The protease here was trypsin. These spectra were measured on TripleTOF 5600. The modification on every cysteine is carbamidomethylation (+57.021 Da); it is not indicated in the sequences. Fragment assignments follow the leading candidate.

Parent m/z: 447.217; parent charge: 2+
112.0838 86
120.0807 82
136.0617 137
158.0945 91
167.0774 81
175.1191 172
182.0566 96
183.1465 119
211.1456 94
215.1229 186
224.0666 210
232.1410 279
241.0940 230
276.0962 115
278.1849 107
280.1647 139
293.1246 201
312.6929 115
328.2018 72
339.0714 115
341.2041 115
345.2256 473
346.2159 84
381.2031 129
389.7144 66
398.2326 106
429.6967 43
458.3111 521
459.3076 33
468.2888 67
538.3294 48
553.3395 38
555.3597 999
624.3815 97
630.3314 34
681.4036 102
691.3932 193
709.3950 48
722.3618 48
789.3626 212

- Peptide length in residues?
  It has 8 residues.

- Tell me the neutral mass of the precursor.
  M = (m/z − 1.00728) × 2 = 892.419 Da.

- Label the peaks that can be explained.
  158.0945 (y1-17); 175.1191 (y1); 211.1456 (internal PL); 232.1410 (y2); 241.0940 (b3-98); 278.1849 (y5^2); 312.6929 (y6-98^2); 328.2018 (y3-17); 339.0714 (b3); 341.2041 (y7-98^2); 345.2256 (y3); 398.2326 (parent-98^2); 458.3111 (y4); 555.3597 (y5); 624.3815 (y6-98); 681.4036 (y7-98); 722.3618 (y6)

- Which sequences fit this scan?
  NGS[Phospho]PLLGR
Estimated probability: 90%
Other contenders: GGS[Phospho]GPLLGR (confidence 10%)
Another sequence also explains some of the peaks.

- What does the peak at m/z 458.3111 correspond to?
  m/z: 458.3111 | Ion: y4 | Description: the last 4 residues (LLGR), charge 1+

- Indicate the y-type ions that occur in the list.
  y1, y2, y3, y4, y5 and y6.

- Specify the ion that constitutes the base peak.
  The peak at m/z 555.3597 comes from y5, that is, the last 5 residues (PLLGR), charge 1+.

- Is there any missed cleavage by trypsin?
  None present.